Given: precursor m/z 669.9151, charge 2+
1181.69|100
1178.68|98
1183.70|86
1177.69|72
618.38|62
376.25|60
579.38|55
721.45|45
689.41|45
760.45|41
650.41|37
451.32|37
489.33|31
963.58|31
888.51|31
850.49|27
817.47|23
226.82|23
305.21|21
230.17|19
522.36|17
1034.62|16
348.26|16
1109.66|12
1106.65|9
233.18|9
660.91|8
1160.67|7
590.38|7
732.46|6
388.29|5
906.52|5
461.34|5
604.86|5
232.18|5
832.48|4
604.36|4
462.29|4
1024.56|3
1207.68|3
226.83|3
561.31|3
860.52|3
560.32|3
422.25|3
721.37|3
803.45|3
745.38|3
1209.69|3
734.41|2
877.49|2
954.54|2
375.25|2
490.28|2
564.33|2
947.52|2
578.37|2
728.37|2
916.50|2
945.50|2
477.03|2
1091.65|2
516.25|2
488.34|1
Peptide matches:
- [TMTpro]-ALEAAGAK[TMTpro] 99%
Elemental formula: C47[13C]14H105N11[15N]4O17 | Calculated monoisotopic mass: 1337.8164 Da | Explained intensity: 53% | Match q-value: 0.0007 | Species: Bdellovibrio bacteriovorus | Observed mass: 1337.816 Da | Residues whose order the peaks leave open: none
Ions assigned: y1 +K[TMTpro] 451.32, y2 +A 522.36, y3 +G 579.38, y4 +A 650.41, y5 +A 721.45, y6 +E 850.49, y7 +L 963.58, b1 +[TMTpro]-A 376.25, b2 +L 489.33, b3 +E 618.38, b4 +A 689.41, b5 +A 760.45, b6 +G 817.47, b7 +A 888.51, y6-H2O 832.48, a1 348.26, a2 461.34, a3 590.38, a5 732.46, a7 860.52, prec-H2O(2+) 660.91, cleaved tag 305.21

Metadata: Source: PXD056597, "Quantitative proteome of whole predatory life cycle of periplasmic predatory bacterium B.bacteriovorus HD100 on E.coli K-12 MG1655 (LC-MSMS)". The sample was obtained from Bdellovibrio bacteriovorus HD100. The sample: strain: HD100 and K-12 MG1655; material: cell pellet; genotype: wild type; medium: Ca/HEPES buffer. Enzymatic digestion was performed using trypsin. Instrument = Orbitrap Fusion Lumos.